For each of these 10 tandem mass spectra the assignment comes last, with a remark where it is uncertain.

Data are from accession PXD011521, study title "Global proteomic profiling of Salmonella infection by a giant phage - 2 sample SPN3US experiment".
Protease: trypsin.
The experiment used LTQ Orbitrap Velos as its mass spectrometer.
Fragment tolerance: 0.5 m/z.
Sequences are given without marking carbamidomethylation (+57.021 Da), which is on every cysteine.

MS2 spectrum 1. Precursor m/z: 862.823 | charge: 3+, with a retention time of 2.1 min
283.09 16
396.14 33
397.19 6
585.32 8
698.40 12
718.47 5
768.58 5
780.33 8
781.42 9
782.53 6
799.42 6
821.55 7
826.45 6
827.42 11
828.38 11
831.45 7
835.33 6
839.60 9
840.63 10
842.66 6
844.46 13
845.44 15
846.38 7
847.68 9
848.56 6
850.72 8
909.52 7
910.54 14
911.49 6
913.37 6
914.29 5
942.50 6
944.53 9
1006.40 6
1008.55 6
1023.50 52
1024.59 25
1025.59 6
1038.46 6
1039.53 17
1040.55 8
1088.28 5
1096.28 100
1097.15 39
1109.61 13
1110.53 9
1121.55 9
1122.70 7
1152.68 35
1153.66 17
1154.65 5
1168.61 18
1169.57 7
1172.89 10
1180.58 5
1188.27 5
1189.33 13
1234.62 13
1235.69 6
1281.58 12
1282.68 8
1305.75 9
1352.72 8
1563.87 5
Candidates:
* [Delta:H(2)C(2)]-NAALPILFAALLAEEPVEIQNVPK (confidence 90%)
Backbone bonds with an ion: 12 of 23 | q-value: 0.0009
Annotated peaks:
283.09 16 = b_3
396.14 33 = b_4
397.19 6 = b_4 isotope
585.32 8 = y_5
698.40 12 = y_6
718.47 5 = ?
768.58 5 = ?
780.33 8 = ?
781.42 9 = y_14-NH3++ or y_14-H2O++
782.53 6 = ?
799.42 6 = ?
821.55 7 = ?
826.45 6 = ?
827.42 11 = y_7
828.38 11 = ?
831.45 7 = b_16++
835.33 6 = ?
839.60 9 = ?
840.63 10 = ?
842.66 6 = ?
844.46 13 = ?
845.44 15 = ?
846.38 7 = ?
847.68 9 = ?
848.56 6 = ?
850.72 8 = ?
909.52 7 = ?
910.54 14 = ?
911.49 6 = ?
913.37 6 = ?
914.29 5 = ?
942.50 6 = ?
944.53 9 = ?
1006.40 6 = ?
1008.55 6 = b_10
1023.50 52 = y_9
1024.59 25 = y_9 isotope
1025.59 6 = ?
1038.46 6 = ?
1039.53 17 = ?
1040.55 8 = ?
1088.28 5 = ?
1096.28 100 = y_20++
1097.15 39 = ?
1109.61 13 = ?
1110.53 9 = ?
1121.55 9 = b_11
1122.70 7 = ?
1152.68 35 = y_21++ or y_10
1153.66 17 = ?
1154.65 5 = ?
1168.61 18 = ?
1169.57 7 = ?
1172.89 10 = ?
1180.58 5 = ?
1188.27 5 = y_22++
1189.33 13 = ?
1234.62 13 = b_12
1235.69 6 = b_12 isotope
1281.58 12 = y_11
1282.68 8 = y_11 isotope
1305.75 9 = b_13
1352.72 8 = y_12
1563.87 5 = b_15

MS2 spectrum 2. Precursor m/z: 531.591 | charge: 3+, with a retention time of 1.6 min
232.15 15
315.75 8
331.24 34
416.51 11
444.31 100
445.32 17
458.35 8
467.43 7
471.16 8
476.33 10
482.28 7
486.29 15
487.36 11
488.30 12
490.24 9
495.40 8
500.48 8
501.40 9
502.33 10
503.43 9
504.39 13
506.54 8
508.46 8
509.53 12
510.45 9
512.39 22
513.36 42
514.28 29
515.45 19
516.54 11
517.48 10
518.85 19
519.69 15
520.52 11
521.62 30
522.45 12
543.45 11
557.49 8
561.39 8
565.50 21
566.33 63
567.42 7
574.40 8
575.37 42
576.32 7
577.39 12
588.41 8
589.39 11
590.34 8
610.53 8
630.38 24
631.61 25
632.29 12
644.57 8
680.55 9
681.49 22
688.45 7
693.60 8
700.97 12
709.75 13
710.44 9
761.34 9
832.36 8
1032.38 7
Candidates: unidentified

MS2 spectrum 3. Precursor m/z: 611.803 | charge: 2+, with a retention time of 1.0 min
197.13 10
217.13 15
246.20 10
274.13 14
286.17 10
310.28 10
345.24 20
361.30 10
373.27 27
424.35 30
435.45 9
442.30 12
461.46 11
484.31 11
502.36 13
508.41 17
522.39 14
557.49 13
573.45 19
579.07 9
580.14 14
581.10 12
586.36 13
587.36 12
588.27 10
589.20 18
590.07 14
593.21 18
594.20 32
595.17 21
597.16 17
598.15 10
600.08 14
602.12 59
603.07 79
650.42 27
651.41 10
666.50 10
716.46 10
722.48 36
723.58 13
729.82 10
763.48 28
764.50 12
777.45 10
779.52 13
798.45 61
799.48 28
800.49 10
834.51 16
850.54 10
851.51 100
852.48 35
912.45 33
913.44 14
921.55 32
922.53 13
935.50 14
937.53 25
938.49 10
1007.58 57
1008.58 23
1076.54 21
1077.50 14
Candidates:
* DGISALQM[Dioxidation]DIK (confidence 35%)
Annotated peaks:
197.13 10 = ?
217.13 15 = ?
246.20 10 = ?
274.13 14 = ?
286.17 10 = b_3
310.28 10 = ?
345.24 20 = a_4
361.30 10 = ?
373.27 27 = b_4
424.35 30 = ?
435.45 9 = ?
442.30 12 = ?
461.46 11 = ?
484.31 11 = ?
502.36 13 = ?
508.41 17 = ?
522.39 14 = ?
557.49 13 = b_6
573.45 19 = ?
579.07 9 = ?
580.14 14 = ?
581.10 12 = ?
586.36 13 = ?
587.36 12 = ?
588.27 10 = ?
589.20 18 = ?
590.07 14 = ?
593.21 18 = ?
594.20 32 = ?
595.17 21 = ?
597.16 17 = ?
598.15 10 = ?
600.08 14 = ?
602.12 59 = ?
603.07 79 = precursor-H2O++
650.42 27 = ?
651.41 10 = ?
666.50 10 = y_5
716.46 10 = ?
722.48 36 = ?
723.58 13 = ?
729.82 10 = ?
763.48 28 = ?
764.50 12 = ?
777.45 10 = ?
779.52 13 = y_6
798.45 61 = ?
799.48 28 = ?
800.49 10 = ?
834.51 16 = ?
850.54 10 = y_7
851.51 100 = ?
852.48 35 = ?
912.45 33 = ?
913.44 14 = ?
921.55 32 = ?
922.53 13 = ?
935.50 14 = ?
937.53 25 = y_8
938.49 10 = y_8 isotope
1007.58 57 = ?
1008.58 23 = ?
1076.54 21 = b_10
1077.50 14 = b_10 isotope

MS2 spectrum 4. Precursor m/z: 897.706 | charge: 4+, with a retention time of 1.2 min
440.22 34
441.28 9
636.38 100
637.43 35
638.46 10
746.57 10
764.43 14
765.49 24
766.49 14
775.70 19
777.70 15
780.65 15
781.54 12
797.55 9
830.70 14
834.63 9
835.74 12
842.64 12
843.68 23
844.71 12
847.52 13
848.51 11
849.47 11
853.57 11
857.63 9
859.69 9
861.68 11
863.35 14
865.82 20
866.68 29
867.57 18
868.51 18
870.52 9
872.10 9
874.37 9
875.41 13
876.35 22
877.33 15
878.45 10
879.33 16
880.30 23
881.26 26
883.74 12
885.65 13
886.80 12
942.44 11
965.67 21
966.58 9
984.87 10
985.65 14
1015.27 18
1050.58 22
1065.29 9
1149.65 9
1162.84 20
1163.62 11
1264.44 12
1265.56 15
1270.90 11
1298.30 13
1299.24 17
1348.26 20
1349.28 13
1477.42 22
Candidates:
* FTNSAVVETVDTPVVVDEPRPVEN[Deamidated]VEQPVPAPR (confidence 55%)
* FTNSAVVETVDTPVVVDEPRPVENVEQ[Deamidated]PVPAPR (confidence 15%)
* FTNSAVVETVDTPVVVDEPR[Deamidated]PVENVEQPVPAPR (confidence 5%)
Too few site-determining ions to place the modification firmly.
Annotated peaks (top candidate):
440.22 34 = y_4
441.28 9 = y_4 isotope
636.38 100 = y_6
637.43 35 = y_6 isotope
638.46 10 = ?
746.57 10 = ?
764.43 14 = y_7
765.49 24 = ?
766.49 14 = ?
775.70 19 = y_21+++
777.70 15 = ?
780.65 15 = ?
781.54 12 = ?
797.55 9 = ?
830.70 14 = ?
834.63 9 = ?
835.74 12 = ?
842.64 12 = ?
843.68 23 = y_15++
844.71 12 = ?
847.52 13 = ?
848.51 11 = ?
849.47 11 = ?
853.57 11 = ?
857.63 9 = ?
859.69 9 = ?
861.68 11 = ?
863.35 14 = ?
865.82 20 = ?
866.68 29 = ?
867.57 18 = ?
868.51 18 = ?
870.52 9 = ?
872.10 9 = ?
874.37 9 = ?
875.41 13 = ?
876.35 22 = ?
877.33 15 = ?
878.45 10 = ?
879.33 16 = ?
880.30 23 = ?
881.26 26 = ?
883.74 12 = ?
885.65 13 = ?
886.80 12 = ?
942.44 11 = ?
965.67 21 = y_17++
966.58 9 = ?
984.87 10 = ?
985.65 14 = ?
1015.27 18 = y_18++
1050.58 22 = ?
1065.29 9 = ?
1149.65 9 = ?
1162.84 20 = y_21++
1163.62 11 = ?
1264.44 12 = b_12
1265.56 15 = ?
1270.90 11 = y_23++
1298.30 13 = ?
1299.24 17 = ?
1348.26 20 = b_25++
1349.28 13 = ?
1477.42 22 = ?

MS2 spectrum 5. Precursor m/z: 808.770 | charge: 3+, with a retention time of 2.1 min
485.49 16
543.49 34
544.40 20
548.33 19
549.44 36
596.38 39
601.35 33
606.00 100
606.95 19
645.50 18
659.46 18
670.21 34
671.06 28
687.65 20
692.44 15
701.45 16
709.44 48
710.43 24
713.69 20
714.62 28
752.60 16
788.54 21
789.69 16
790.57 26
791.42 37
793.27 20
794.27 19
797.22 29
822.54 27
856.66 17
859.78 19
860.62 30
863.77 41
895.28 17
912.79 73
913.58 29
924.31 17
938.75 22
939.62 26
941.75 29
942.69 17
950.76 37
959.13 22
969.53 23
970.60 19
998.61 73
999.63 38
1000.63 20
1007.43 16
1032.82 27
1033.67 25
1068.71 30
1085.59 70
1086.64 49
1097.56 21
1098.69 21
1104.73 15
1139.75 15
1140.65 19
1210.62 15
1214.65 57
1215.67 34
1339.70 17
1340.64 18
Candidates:
* [Delta:H(2)C(2)]-IAQADALLM[Oxidation]QLESPLESVLAAAK (confidence 40%)
Annotated peaks:
485.49 16 = ?
543.49 34 = y_11++
544.40 20 = ?
548.33 19 = ?
549.44 36 = ?
596.38 39 = b_6
601.35 33 = ?
606.00 100 = b_11++
606.95 19 = ?
645.50 18 = ?
659.46 18 = y_7
670.21 34 = b_12++
671.06 28 = ?
687.65 20 = ?
692.44 15 = b_7-NH3
701.45 16 = ?
709.44 48 = b_7
710.43 24 = b_7 isotope
713.69 20 = ?
714.62 28 = ?
752.60 16 = ?
788.54 21 = y_8
789.69 16 = ?
790.57 26 = ?
791.42 37 = ?
793.27 20 = ?
794.27 19 = ?
797.22 29 = ?
822.54 27 = b_8
856.66 17 = ?
859.78 19 = ?
860.62 30 = ?
863.77 41 = ?
895.28 17 = ?
912.79 73 = ?
913.58 29 = ?
924.31 17 = ?
938.75 22 = ?
939.62 26 = ?
941.75 29 = ?
942.69 17 = ?
950.76 37 = y_18++
959.13 22 = ?
969.53 23 = b_9
970.60 19 = ?
998.61 73 = y_10
999.63 38 = y_10 isotope
1000.63 20 = ?
1007.43 16 = ?
1032.82 27 = ?
1033.67 25 = ?
1068.71 30 = b_20++
1085.59 70 = y_11
1086.64 49 = y_11 isotope
1097.56 21 = b_10
1098.69 21 = ?
1104.73 15 = ?
1139.75 15 = b_22++
1140.65 19 = ?
1210.62 15 = b_11
1214.65 57 = y_12
1215.67 34 = y_12 isotope
1339.70 17 = b_12
1340.64 18 = b_12 isotope

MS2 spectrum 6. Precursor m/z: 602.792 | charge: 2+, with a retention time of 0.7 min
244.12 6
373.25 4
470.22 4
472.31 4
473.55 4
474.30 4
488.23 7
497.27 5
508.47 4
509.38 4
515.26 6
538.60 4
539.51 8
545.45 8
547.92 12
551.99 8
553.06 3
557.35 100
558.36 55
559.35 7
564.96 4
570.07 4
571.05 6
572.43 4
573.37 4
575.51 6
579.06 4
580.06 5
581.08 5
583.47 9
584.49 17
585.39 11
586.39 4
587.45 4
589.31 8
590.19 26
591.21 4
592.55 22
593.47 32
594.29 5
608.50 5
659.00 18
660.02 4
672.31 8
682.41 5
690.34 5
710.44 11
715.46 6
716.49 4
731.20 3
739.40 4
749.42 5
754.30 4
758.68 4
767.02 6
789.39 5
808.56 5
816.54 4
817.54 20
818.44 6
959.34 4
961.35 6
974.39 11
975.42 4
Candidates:
* TEGGAVW[Dioxidation]LDPK (confidence 40%)
Annotated peaks:
244.12 6 = y_2
373.25 4 = ?
470.22 4 = ?
472.31 4 = y_4
473.55 4 = ?
474.30 4 = ?
488.23 7 = ?
497.27 5 = b_6-H2O
508.47 4 = ?
509.38 4 = ?
515.26 6 = b_6
538.60 4 = ?
539.51 8 = ?
545.45 8 = ?
547.92 12 = ?
551.99 8 = ?
553.06 3 = ?
557.35 100 = ?
558.36 55 = ?
559.35 7 = ?
564.96 4 = ?
570.07 4 = ?
571.05 6 = ?
572.43 4 = ?
573.37 4 = ?
575.51 6 = ?
579.06 4 = ?
580.06 5 = ?
581.08 5 = ?
583.47 9 = ?
584.49 17 = ?
585.39 11 = ?
586.39 4 = ?
587.45 4 = ?
589.31 8 = ?
590.19 26 = ?
591.21 4 = ?
592.55 22 = ?
593.47 32 = precursor-H2O++
594.29 5 = ?
608.50 5 = ?
659.00 18 = ?
660.02 4 = ?
672.31 8 = y_5-H2O
682.41 5 = ?
690.34 5 = y_5
710.44 11 = ?
715.46 6 = ?
716.49 4 = ?
731.20 3 = ?
739.40 4 = ?
749.42 5 = ?
754.30 4 = ?
758.68 4 = ?
767.02 6 = ?
789.39 5 = y_6
808.56 5 = ?
816.54 4 = ?
817.54 20 = ?
818.44 6 = ?
959.34 4 = ?
961.35 6 = b_9
974.39 11 = y_9
975.42 4 = y_9 isotope

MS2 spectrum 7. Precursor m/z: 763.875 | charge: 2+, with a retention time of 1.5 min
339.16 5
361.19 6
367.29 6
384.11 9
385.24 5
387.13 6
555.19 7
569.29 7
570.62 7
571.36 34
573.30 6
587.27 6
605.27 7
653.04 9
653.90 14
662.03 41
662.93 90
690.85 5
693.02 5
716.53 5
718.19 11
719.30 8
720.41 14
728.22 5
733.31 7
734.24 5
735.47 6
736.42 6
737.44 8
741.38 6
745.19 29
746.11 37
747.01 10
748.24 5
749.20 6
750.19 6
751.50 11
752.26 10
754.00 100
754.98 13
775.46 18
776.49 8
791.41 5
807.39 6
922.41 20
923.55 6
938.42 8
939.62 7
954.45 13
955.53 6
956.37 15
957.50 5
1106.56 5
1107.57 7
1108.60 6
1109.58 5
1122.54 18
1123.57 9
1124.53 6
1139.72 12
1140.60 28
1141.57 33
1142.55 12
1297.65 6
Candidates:
* SDPSW[Dioxidation]FGFPITLK (confidence 85%)
Backbone bonds with an ion: 7 of 12 | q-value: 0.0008
Annotated peaks:
339.16 5 = ?
361.19 6 = y_3
367.29 6 = ?
384.11 9 = ?
385.24 5 = ?
387.13 6 = b_4
555.19 7 = ?
569.29 7 = ?
570.62 7 = ?
571.36 34 = y_5
573.30 6 = ?
587.27 6 = b_5-H2O
605.27 7 = b_5
653.04 9 = ?
653.90 14 = y_11-H2O++
662.03 41 = ?
662.93 90 = y_11++
690.85 5 = ?
693.02 5 = ?
716.53 5 = ?
718.19 11 = ?
719.30 8 = ?
720.41 14 = y_12++
728.22 5 = ?
733.31 7 = ?
734.24 5 = ?
735.47 6 = ?
736.42 6 = ?
737.44 8 = ?
741.38 6 = ?
745.19 29 = ?
746.11 37 = ?
747.01 10 = ?
748.24 5 = ?
749.20 6 = ?
750.19 6 = ?
751.50 11 = ?
752.26 10 = ?
754.00 100 = ?
754.98 13 = ?
775.46 18 = y_7
776.49 8 = y_7 isotope
791.41 5 = b_7-H2O
807.39 6 = ?
922.41 20 = y_8
923.55 6 = y_8 isotope
938.42 8 = b_8-H2O
939.62 7 = ?
954.45 13 = ?
955.53 6 = ?
956.37 15 = b_8
957.50 5 = b_8 isotope
1106.56 5 = ?
1107.57 7 = ?
1108.60 6 = ?
1109.58 5 = ?
1122.54 18 = y_9-H2O
1123.57 9 = ?
1124.53 6 = ?
1139.72 12 = ?
1140.60 28 = y_9
1141.57 33 = ?
1142.55 12 = ?
1297.65 6 = ?

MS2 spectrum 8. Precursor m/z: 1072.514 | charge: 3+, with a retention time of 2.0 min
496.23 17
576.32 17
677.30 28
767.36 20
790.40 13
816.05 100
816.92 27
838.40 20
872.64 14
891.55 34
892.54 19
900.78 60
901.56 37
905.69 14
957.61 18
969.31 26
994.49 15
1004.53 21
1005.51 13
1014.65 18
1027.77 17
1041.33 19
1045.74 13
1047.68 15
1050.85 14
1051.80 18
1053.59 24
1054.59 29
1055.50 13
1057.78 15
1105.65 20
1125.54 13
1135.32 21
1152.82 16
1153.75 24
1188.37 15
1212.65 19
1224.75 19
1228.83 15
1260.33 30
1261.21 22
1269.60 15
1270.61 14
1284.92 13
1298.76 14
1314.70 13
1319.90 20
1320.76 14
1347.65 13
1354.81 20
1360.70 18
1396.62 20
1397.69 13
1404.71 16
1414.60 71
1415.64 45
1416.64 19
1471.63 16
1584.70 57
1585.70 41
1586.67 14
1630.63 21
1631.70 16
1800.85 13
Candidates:
* GGEDGTLQGMLELLGLPYTGSGVMASALSM[Oxidation]DK isolated at M+1 (confidence 90%)
Backbone bonds with an ion: 12 of 31 | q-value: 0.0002
Annotated peaks:
496.23 17 = y_4
576.32 17 = ?
677.30 28 = ?
767.36 20 = y_7
790.40 13 = ?
816.05 100 = y_16++
816.92 27 = ?
838.40 20 = y_8
872.64 14 = y_17++
891.55 34 = ?
892.54 19 = ?
900.78 60 = y_18++
901.56 37 = ?
905.69 14 = ?
957.61 18 = y_19++
969.31 26 = y_9
994.49 15 = ?
1004.53 21 = ?
1005.51 13 = ?
1014.65 18 = ?
1027.77 17 = ?
1041.33 19 = b_11-H2O
1045.74 13 = b_21++
1047.68 15 = ?
1050.85 14 = ?
1051.80 18 = ?
1053.59 24 = ?
1054.59 29 = ?
1055.50 13 = ?
1057.78 15 = ?
1105.65 20 = ?
1125.54 13 = y_11
1135.32 21 = y_22++
1152.82 16 = ?
1153.75 24 = ?
1188.37 15 = b_12
1212.65 19 = ?
1224.75 19 = b_25++
1228.83 15 = ?
1260.33 30 = ?
1261.21 22 = ?
1269.60 15 = y_13
1270.61 14 = y_13 isotope
1284.92 13 = ?
1298.76 14 = ?
1314.70 13 = ?
1319.90 20 = ?
1320.76 14 = ?
1347.65 13 = ?
1354.81 20 = ?
1360.70 18 = ?
1396.62 20 = b_14-H2O
1397.69 13 = b_14-H2O isotope
1404.71 16 = ?
1414.60 71 = b_14
1415.64 45 = b_14 isotope
1416.64 19 = ?
1471.63 16 = b_15
1584.70 57 = b_16
1585.70 41 = b_16 isotope
1586.67 14 = ?
1630.63 21 = y_16
1631.70 16 = y_16 isotope
1800.85 13 = y_18

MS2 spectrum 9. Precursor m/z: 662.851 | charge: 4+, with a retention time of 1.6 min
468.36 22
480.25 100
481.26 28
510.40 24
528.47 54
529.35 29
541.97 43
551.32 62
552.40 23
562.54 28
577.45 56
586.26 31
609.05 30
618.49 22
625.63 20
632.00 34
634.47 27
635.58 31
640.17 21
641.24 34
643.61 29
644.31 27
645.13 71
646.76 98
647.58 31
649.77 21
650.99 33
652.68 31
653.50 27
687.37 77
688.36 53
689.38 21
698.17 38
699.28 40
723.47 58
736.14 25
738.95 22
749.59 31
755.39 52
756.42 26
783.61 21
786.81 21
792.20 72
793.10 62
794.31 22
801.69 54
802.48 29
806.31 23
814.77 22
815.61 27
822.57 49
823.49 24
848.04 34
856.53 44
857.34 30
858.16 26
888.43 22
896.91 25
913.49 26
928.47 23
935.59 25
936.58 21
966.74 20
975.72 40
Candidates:
* ILGLKPTVIFADQTMYTGFAYAAR isolated at M+1 (confidence 95%)
Backbone bonds with an ion: 12 of 23 | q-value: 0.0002
Annotated peaks:
468.36 22 = b_9++
480.25 100 = y_4
481.26 28 = y_4 isotope
510.40 24 = y_9++
528.47 54 = ?
529.35 29 = ?
541.97 43 = b_10++
551.32 62 = y_5
552.40 23 = y_5 isotope
562.54 28 = ?
577.45 56 = b_11++
586.26 31 = ?
609.05 30 = ?
618.49 22 = ?
625.63 20 = ?
632.00 34 = ?
634.47 27 = ?
635.58 31 = ?
640.17 21 = ?
641.24 34 = ?
643.61 29 = ?
644.31 27 = ?
645.13 71 = ?
646.76 98 = ?
647.58 31 = ?
649.77 21 = ?
650.99 33 = ?
652.68 31 = ?
653.50 27 = ?
687.37 77 = ?
688.36 53 = ?
689.38 21 = ?
698.17 38 = ?
699.28 40 = ?
723.47 58 = b_7
736.14 25 = ?
738.95 22 = ?
749.59 31 = b_14++
755.39 52 = y_7
756.42 26 = y_7 isotope
783.61 21 = y_14++
786.81 21 = ?
792.20 72 = ?
793.10 62 = ?
794.31 22 = ?
801.69 54 = ?
802.48 29 = ?
806.31 23 = ?
814.77 22 = ?
815.61 27 = ?
822.57 49 = b_8
823.49 24 = b_8 isotope
848.04 34 = ?
856.53 44 = y_8
857.34 30 = y_8 isotope
858.16 26 = ?
888.43 22 = ?
896.91 25 = ?
913.49 26 = y_16++
928.47 23 = ?
935.59 25 = b_9
936.58 21 = ?
966.74 20 = ?
975.72 40 = b_18++

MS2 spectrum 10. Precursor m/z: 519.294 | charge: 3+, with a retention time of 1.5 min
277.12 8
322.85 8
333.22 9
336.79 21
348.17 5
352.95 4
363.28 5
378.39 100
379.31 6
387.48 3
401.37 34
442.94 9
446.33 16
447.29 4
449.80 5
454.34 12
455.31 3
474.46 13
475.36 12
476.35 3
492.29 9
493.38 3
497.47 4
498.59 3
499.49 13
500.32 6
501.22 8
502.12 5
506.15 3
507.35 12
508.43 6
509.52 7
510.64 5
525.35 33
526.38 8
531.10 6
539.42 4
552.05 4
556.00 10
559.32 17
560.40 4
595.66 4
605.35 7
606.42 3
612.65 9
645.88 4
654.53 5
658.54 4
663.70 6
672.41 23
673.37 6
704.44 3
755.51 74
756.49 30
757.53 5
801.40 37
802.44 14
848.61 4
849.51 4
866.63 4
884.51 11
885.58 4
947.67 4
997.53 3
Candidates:
* [Acetyl]-LGIQAFEPVLIEGK (confidence 80%)
Annotated peaks:
277.12 8 = ?
322.85 8 = ?
333.22 9 = y_3
336.79 21 = b_6++
348.17 5 = ?
352.95 4 = ?
363.28 5 = ?
378.39 100 = y_7++
379.31 6 = ?
387.48 3 = ?
401.37 34 = b_7++
442.94 9 = y_8++
446.33 16 = y_4
447.29 4 = y_4 isotope
449.80 5 = b_8++
454.34 12 = b_4
455.31 3 = b_4 isotope
474.46 13 = ?
475.36 12 = ?
476.35 3 = ?
492.29 9 = ?
493.38 3 = ?
497.47 4 = ?
498.59 3 = ?
499.49 13 = b_9++
500.32 6 = ?
501.22 8 = ?
502.12 5 = ?
506.15 3 = ?
507.35 12 = b_5-H2O or y_9-H2O++
508.43 6 = ?
509.52 7 = ?
510.64 5 = ?
525.35 33 = b_5
526.38 8 = b_5 isotope
531.10 6 = ?
539.42 4 = ?
552.05 4 = ?
556.00 10 = b_10++
559.32 17 = y_5
560.40 4 = y_5 isotope
595.66 4 = ?
605.35 7 = ?
606.42 3 = ?
612.65 9 = b_11++
645.88 4 = ?
654.53 5 = ?
658.54 4 = y_6
663.70 6 = ?
672.41 23 = b_6 or y_12++
673.37 6 = ?
704.44 3 = ?
755.51 74 = y_7
756.49 30 = y_7 isotope
757.53 5 = ?
801.40 37 = b_7
802.44 14 = b_7 isotope
848.61 4 = ?
849.51 4 = ?
866.63 4 = ?
884.51 11 = y_8
885.58 4 = y_8 isotope
947.67 4 = ?
997.53 3 = b_9